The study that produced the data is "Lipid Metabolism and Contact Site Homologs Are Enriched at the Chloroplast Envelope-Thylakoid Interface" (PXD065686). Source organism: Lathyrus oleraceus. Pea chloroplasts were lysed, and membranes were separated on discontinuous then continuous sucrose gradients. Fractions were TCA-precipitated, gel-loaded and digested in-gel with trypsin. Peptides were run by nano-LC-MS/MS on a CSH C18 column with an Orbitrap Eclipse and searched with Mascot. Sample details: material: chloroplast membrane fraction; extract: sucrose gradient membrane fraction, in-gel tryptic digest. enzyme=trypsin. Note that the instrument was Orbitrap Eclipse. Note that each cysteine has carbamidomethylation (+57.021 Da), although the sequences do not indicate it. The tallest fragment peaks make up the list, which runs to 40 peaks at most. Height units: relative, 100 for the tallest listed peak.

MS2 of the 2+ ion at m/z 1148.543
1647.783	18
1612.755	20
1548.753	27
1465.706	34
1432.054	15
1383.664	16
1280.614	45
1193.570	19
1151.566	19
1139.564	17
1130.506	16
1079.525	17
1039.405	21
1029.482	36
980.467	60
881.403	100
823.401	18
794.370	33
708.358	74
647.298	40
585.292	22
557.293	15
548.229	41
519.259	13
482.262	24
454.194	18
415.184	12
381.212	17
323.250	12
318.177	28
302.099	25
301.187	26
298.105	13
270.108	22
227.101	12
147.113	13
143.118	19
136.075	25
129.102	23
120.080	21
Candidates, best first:
1. AVGEDIVM[Oxidation]NASNVVSFVDDGNK: 99%
Modified residues: oxidation on M8
Calculated monoisotopic mass: 2295.0689 Da
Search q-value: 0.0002
From protein: Zeaxanthin epoxidase, chloroplastic (KIW84_042651, A0A9D4XFT2)
Species: Pisum sativum
Stretches of unproven order: A1-I6, N9-A10, G20-N21
Explained peaks:
120.08,imm(F)
129.10,y1-H2O
143.12,a2
147.11,y1
302.10,int. GED
318.18,y3
415.18,int. GEDI
454.19,b5-H2O
548.23,y5
557.29,a6
585.29,b6
647.30,y6
794.37,y7
881.40,y8
980.47,y9
1079.53,y10
1193.57,y11
1280.61,y12
1465.71,y14
1612.76,y15